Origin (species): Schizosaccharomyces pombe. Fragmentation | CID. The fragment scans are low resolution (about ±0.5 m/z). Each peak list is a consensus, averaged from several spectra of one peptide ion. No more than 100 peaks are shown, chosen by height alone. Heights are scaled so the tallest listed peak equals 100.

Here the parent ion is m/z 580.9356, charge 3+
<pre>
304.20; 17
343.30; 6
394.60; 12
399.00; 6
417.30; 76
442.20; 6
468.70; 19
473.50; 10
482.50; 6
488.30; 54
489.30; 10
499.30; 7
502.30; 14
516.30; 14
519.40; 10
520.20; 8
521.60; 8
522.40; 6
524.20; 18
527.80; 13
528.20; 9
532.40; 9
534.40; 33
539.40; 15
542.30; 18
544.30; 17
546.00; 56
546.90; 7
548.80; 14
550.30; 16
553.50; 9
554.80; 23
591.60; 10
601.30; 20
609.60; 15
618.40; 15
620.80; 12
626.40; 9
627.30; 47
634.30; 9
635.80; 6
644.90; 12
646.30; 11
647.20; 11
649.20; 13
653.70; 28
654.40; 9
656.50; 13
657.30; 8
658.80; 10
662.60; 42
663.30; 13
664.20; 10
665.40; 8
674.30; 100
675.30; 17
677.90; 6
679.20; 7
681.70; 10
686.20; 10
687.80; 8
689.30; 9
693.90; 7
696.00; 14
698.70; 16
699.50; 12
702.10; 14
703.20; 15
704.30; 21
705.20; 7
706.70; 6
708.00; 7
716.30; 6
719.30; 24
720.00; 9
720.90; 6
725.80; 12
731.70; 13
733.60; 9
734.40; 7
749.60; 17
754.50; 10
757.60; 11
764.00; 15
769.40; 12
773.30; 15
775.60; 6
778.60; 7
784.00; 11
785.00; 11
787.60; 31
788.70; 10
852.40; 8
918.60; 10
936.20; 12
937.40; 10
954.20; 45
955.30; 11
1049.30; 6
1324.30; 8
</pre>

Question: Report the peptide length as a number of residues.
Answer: 15 residues long.

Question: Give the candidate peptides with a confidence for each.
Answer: ETNTEESYIDAAIER (prob. 0.99)

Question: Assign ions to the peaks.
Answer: 304.20: y2, 417.30: y3, 488.30: y4, 489.30: y4 isotope, 519.40: y9++, 534.40: b9++, 542.30: y5-NH3, 618.40: b11-H2O++, 627.30: b11++, 662.60: b12++, 674.30: y6, 675.30: y6 isotope, 704.30: b6, 705.20: b6 isotope, 719.30: b13++, 773.30: b7-H2O, 784.00: b14++, 787.60: y7, 788.70: y7 isotope